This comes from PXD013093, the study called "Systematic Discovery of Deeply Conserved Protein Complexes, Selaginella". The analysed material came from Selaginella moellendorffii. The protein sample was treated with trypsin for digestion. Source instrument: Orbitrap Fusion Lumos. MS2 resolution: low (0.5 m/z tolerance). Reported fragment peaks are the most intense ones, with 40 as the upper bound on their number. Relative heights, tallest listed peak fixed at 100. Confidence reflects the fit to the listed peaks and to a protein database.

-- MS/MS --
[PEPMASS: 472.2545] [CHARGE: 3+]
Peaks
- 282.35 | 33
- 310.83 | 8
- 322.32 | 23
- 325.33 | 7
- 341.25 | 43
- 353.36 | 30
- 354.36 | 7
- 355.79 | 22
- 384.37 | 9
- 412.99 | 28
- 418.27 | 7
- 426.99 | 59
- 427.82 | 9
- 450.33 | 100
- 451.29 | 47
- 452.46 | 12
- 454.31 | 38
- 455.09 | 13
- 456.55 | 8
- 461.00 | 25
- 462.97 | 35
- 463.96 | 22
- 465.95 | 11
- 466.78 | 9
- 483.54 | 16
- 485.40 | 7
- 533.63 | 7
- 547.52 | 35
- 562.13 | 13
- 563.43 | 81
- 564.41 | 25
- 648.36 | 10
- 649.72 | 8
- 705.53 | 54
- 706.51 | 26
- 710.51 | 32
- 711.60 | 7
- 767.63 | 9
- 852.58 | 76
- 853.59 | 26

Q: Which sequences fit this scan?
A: {"KLENYGFIQFR": 0.99}

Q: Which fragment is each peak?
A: {"y4^2+": 282.35, "y2": 322.32, "b6^2+ or b3-H2O": 353.36, "y5^2+": 355.79, "y6^2+": 384.37, "b7^2+": 426.99, "y3": 450.33, "y7^2+": 465.95, "b8^2+": 483.54, "b4": 485.40, "b9^2+": 547.52, "y4": 563.43, "y4 M+1": 564.41, "b5": 648.36, "b6": 705.53, "b6 M+1": 706.51, "y5": 710.51, "y5 M+1": 711.60, "y6": 767.63, "b7": 852.58, "b7 M+1": 853.59}

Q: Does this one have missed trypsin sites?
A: 1: after K1.

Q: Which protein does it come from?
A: glutamate synthase (ferredoxin) (SELMODRAFT_155359, D8SHF8), residues 767 to 777 (shared; other genes: 1).

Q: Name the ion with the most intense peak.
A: The peak at m/z 450.33 is the ion y3, which here means the last 3 residues (QFR), charge 1+.

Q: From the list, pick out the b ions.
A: b4, b5, b6, b7, b8 and b9.